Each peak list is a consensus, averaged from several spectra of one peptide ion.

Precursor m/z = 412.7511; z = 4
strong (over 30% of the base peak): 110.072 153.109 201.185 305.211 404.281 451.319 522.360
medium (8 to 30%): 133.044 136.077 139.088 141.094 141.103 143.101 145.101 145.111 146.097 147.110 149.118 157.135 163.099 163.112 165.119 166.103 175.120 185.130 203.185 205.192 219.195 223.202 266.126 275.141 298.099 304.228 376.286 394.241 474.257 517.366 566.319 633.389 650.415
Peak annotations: 110.072 = immonium H, 404.281 = b1, 522.360 = y2, 451.319 = y1, 305.211 = cleaved tag, 133.044 = immonium C(cam), 394.241 = y4++, 650.415 = y3, 376.286 = a1, 633.389 = y3-NH3, 474.257 = y5++, 517.366 = b2, 566.319 = y7++
Sequence: (+304.21)-VIALC(+57.02)HQAK(+304.21)
ID confidence: 99%
Alternative assignments: n/a
Modifications: an iTRAQ 8-plex tag on the N-terminus, carbamidomethylation on C5 and an iTRAQ 8-plex tag on K9
Elemental formula: C59[13C]14H126N20[15N]2O18S
Calculated mass: 1646.9752 Da
Matched intensity: 41%
Bond coverage: 7 of 8
Species: Escherichia coli

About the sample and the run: Species: Escherichia coli. Ions fragmented via HCD.